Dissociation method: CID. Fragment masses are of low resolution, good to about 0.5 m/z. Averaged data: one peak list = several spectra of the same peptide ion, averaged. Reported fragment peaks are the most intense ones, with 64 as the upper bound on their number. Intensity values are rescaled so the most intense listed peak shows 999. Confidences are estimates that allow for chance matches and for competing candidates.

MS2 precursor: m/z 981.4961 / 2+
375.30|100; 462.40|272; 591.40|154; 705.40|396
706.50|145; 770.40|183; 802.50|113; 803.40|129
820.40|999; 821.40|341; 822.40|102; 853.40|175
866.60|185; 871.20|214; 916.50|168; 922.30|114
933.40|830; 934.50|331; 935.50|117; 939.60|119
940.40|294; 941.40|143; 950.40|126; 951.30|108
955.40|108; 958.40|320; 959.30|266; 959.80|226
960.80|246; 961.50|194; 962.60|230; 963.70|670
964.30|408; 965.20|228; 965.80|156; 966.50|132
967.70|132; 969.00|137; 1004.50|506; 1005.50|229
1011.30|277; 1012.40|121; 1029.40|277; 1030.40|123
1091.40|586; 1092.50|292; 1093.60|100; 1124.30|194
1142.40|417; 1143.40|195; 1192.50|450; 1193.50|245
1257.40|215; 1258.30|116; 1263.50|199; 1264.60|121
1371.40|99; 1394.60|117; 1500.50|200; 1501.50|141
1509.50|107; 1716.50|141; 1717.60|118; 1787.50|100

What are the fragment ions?
375.30 y3
462.40 y4
591.40 y5
705.40 y6
820.40 y7
933.40 y8
1004.50 y9
1091.40 y10
1192.50 y11
1263.50 y12
1394.60 y13
1509.50 y14
770.40 b7
958.40 b9
1029.40 b10
1142.40 b11
853.40 b8-H2O
940.40 b9-H2O
706.50 y6 13C
821.40 y7 13C
934.50 y8 13C
941.40 b9-H2O 13C
1005.50 y9 13C
1030.40 b10 13C
1092.50 y10 13C
1143.40 b11 13C
1193.50 y11 13C
1264.60 y12 13C

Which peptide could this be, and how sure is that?
ILLLDMATSALDNESEAR
Assignment confidence: secure
Not ruled out: none found

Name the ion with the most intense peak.
Ion y7 is the peak at m/z 820.40: the last 7 residues (DNESEAR), charge 1+.